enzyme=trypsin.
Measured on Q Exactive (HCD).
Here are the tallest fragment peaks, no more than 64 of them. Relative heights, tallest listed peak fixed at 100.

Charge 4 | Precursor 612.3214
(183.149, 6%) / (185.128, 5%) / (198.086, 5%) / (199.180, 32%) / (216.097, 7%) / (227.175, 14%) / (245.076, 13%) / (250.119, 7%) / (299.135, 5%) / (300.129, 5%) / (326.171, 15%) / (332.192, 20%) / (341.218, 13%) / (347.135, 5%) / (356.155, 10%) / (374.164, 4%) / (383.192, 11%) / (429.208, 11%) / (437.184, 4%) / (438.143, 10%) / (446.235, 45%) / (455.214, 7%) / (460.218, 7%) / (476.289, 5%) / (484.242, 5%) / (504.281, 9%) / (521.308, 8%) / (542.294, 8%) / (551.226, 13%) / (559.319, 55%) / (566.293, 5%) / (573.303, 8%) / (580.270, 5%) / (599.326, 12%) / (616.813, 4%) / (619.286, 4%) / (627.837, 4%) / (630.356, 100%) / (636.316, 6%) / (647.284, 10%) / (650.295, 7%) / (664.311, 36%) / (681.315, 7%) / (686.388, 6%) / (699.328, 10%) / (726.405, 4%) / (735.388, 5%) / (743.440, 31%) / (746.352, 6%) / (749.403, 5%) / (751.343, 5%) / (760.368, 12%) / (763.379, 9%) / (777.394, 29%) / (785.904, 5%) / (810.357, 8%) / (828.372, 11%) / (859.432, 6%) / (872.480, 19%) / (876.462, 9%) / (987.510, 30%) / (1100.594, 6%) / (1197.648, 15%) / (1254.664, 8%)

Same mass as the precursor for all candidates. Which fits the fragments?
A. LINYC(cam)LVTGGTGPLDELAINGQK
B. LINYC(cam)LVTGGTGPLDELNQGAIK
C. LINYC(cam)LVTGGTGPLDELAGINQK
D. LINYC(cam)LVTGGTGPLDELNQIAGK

Answer: A
In terms of matched b and y ions, the counts are 20 for A, 17 for B, 18 for C and 17 for D.

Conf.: 0.99
What each peak is:
185.128  internal LA
198.086  internal TGG-H2O
199.180  a2+
216.097  internal TGG
227.175  b2+
245.076  internal DE
300.129  internal NGQ
326.171  internal PLD
332.192  y3+
341.218  b3+
383.192  internal GPLD
429.208  y4-NH3+
437.184  internal YC(cam)L
438.143  internal NYC(cam)
446.235  y4+
455.214  internal PLDE
476.289  a4+
504.281  b4+
542.294  y5-NH3+
551.226  internal INYC(cam)
559.319  y5+
599.326  y11++
627.837  y12++
630.356  y6+
636.316  a5+
647.284  b5-NH3+
664.311  b5+
735.388  y15++
743.440  y7+
749.403  a6+
760.368  b6-NH3+
777.394  b6+
785.904  y16++
859.432  b7-NH3+
872.480  y8+
876.462  b7+
987.510  y9+
1100.594  y10+
1197.648  y11+
1254.664  y12+